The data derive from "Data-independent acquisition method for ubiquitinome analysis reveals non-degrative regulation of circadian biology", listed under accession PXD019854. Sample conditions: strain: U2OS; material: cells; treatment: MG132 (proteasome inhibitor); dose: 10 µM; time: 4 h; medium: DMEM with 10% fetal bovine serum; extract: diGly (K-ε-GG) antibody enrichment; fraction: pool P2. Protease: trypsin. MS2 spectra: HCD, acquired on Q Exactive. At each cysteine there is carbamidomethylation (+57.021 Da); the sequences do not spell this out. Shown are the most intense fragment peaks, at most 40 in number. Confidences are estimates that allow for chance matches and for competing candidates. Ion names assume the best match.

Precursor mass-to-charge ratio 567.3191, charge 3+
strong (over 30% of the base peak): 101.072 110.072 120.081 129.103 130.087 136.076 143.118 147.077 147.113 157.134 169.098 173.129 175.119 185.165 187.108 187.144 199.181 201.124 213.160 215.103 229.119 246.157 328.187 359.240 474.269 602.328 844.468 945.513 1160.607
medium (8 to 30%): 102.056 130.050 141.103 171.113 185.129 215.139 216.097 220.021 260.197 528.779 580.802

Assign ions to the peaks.
328.19	b3
215.10	b2
175.12	y1
602.33	y5
187.11	a2
246.16	y2
945.51	y7
359.24	y3
101.07	imm. Q
474.27	y4
1160.61	y9
844.47	y6
580.80	y9^2
528.78	y8-NH3^2

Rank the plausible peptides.
VDLVLSQTK[GG]QDIAR
Est. probability: 0.99

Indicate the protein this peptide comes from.
Laminin subunit beta-3 (LAMB3, Q13751), residues 945 to 958.

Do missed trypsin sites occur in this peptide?
Count: 0.